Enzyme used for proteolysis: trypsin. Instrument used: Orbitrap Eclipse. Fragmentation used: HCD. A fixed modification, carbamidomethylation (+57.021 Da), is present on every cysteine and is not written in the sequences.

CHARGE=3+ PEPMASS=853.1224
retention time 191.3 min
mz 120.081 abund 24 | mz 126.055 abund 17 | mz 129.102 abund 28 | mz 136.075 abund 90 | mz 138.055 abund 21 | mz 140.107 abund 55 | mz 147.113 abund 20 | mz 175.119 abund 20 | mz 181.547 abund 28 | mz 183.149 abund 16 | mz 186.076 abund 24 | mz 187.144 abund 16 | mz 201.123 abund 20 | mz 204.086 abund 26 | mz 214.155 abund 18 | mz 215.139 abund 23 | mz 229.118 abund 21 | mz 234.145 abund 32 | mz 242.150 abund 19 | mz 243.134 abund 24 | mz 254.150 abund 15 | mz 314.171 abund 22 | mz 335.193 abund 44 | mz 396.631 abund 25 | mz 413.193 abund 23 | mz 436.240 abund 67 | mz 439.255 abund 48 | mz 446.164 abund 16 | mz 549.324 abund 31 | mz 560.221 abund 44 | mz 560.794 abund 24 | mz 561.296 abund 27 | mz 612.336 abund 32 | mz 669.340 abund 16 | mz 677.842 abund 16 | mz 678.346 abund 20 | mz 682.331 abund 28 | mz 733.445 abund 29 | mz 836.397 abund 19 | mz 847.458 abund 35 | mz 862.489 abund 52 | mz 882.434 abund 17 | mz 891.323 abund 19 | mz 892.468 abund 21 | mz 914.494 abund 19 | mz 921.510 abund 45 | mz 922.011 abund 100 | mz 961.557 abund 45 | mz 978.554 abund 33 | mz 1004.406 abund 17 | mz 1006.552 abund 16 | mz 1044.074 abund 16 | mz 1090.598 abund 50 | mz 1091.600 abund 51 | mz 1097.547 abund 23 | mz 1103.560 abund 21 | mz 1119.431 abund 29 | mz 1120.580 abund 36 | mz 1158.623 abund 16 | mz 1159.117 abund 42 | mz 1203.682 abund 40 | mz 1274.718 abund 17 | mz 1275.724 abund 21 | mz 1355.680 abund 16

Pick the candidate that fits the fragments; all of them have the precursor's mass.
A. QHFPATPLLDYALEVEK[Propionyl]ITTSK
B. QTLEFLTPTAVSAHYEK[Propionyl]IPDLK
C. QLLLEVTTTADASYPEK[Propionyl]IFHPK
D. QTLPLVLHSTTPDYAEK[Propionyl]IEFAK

Candidate A: QHFPATPLLDYALEVEK[Propionyl]ITTSK.

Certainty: highly likely, 90%
Peak annotations: 120.081 (immonium F); 129.102 (y1-H2O); 136.075 (immonium Y); 147.113 (y1); 187.144 (int(IT-CO)); 201.123 (int(LD-CO)); 215.139 (int(IT)); 229.118 (int(LD)); 234.145 (y2); 243.134 (int(LE)); 314.171 (int(EK[Propionyl])); 335.193 (y3); 413.193 (b3); 436.240 (y4); 439.255 (int(PLLD)); 549.324 (y5); 560.794 (b10++); 561.296 (b10++ M+1); 677.842 (b12++); 678.346 (b12++ M+1); 682.331 (b6); 733.445 (y6); 862.489 (y7); 892.468 (b8); 961.557 (y8); 1090.598 (y9); 1091.600 (y9 M+1); 1103.560 (b10-NH3); 1120.580 (b10); 1203.682 (y10); 1274.718 (y11); 1275.724 (y11 M+1)